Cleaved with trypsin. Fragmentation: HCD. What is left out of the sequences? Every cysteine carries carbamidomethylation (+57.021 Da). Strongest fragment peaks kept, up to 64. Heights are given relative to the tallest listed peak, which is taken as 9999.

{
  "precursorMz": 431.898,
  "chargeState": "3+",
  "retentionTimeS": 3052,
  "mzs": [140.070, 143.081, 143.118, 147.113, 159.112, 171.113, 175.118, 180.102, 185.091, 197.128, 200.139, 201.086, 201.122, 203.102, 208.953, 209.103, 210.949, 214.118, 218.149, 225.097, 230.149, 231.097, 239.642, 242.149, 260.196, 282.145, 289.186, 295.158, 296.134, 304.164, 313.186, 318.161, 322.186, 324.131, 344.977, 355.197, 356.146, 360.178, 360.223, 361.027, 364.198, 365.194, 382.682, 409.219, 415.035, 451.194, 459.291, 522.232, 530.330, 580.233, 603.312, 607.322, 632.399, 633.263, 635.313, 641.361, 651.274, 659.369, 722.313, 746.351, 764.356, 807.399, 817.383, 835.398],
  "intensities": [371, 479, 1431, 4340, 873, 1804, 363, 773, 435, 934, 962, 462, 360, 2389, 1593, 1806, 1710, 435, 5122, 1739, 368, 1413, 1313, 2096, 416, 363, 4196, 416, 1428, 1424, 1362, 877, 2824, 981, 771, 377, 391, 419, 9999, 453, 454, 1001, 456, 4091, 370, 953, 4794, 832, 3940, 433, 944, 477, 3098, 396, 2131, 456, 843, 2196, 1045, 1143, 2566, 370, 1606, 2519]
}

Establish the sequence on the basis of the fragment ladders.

From precursor m/z 431.898 and charge 3+, the neutral mass comes to 1292.672 Da.

y ions, from the C-terminus, starting at water plus a proton (19.018):
y1 147.113: +128.095 = K
y2 218.149: +71.036 = A
y3 289.186: +71.037 = A
y4 360.223: +71.037 = A
y5 459.291: +99.068 = V
y6 530.330: +71.039 = A
y7 659.369: +129.039 = E
Step from the last y ion to MH+: 634.31 = a stretch that the mass alone does not identify

b series | from N-terminus | start H+ (1.007):
b(n) 322.186: +321.179 = a stretch that the mass alone does not identify
b(n) 409.219: +87.033 = S
b(n) 635.313: +226.094 = a gap consistent with E + P
b(n) 764.356: +129.043 = E
b(n) 835.398: +71.042 = A

From these steps alone: [gap 321.179]S[gap 226.094]EAVAAAK.

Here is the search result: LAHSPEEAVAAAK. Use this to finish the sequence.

LAH weighs 321.180, for the gap of 321.179.
PE weighs 226.095, for the gap of 226.094.
Calculated mass 1292.672 Da; observed 1292.672 Da.

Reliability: 99%
Fragment ions: int. AA = 143.08, int. AV-CO = 143.12, y1 = 147.11, int. AV = 171.11, int. SP = 185.09, y2-H2O = 200.14, int. EA = 201.09, y2-NH3 = 201.12, int. AH = 209.10, int. AAA = 214.12, y2 = 218.15, int. HS = 225.10, y5 2+ = 230.15, int. AVA = 242.15, y3 = 289.19, int. AHS = 296.13, int. AVAA = 313.19, b6 2+ = 318.16, b3 = 322.19, int. PEE = 356.15, y4 = 360.22, b7 2+ = 382.68, b4 = 409.22, int. HSPE = 451.19, y5 = 459.29, y6 = 530.33, a6 = 607.32, b6 = 635.31, y7-H2O = 641.36, y7 = 659.37, b7-H2O = 746.35, b7 = 764.36, a8 = 807.40, b8-H2O = 817.38, b8 = 835.40